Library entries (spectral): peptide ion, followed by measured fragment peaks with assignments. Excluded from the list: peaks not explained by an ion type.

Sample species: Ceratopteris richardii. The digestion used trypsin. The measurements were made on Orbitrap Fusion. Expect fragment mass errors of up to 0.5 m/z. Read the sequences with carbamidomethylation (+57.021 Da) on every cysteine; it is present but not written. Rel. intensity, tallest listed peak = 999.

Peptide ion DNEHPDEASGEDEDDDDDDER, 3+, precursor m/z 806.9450
704.57 393 b13-H2O++ or y12-NH3++
756.72 708 y13++
761.87 374 b14-H2O++
764.42 521 y6
765.45 297 y6 isotope
770.66 651 b14++
879.35 999 y7
880.31 298 y7 isotope
908.43 593 b8
994.41 880 y8
1000.87 570 b18++
1052.44 335 b10
1058.71 544 b19++
1164.50 255 b11-NH3
1181.58 908 b11
1182.54 594 b11 isotope
ID confidence: 99%

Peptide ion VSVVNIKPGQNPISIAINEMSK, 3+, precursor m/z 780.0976
601.84 385 y11++
721.32 410 y6
722.37 223 y6 isotope
792.51 545 y7
793.53 229 y7 isotope
800.15 478 y15++
809.68 256 b16++
864.22 915 y16++
905.48 307 y8
920.68 412 y17++
977.52 685 y18++
992.52 999 y9
993.51 566 y9 isotope
1027.33 820 y19++
1076.85 244 y20++
1136.62 260 b11
ID confidence: 99%